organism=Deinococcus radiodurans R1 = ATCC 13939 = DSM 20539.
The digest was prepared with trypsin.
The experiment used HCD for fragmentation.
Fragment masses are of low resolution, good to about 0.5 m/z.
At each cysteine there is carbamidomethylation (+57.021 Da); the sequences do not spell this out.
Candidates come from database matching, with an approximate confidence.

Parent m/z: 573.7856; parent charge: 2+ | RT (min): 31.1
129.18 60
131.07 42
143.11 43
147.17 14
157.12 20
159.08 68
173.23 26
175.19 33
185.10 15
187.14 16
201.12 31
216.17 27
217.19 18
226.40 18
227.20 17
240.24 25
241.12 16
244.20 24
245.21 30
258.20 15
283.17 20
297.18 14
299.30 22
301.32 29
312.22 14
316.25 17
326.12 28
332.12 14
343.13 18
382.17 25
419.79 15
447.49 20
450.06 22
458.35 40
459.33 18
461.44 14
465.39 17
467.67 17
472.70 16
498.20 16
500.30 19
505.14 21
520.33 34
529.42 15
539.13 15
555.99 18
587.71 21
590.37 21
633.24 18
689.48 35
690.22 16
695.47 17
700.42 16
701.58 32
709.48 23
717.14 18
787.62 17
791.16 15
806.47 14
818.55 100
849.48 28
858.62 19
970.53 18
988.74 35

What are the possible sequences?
{"SAGIEVEDAQK": "99%"}

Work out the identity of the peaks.
  818.55 y(7)
  159.08 b(2)
  129.18 y(1)-H2O
  131.07 a(2)
  458.35 b(5)
  689.48 y(6)
  988.74 y(9)
  301.32 a(4)
  216.17 b(3)
  590.37 y(5)
  529.42 a(6)
  147.17 y(1)
  461.44 y(4)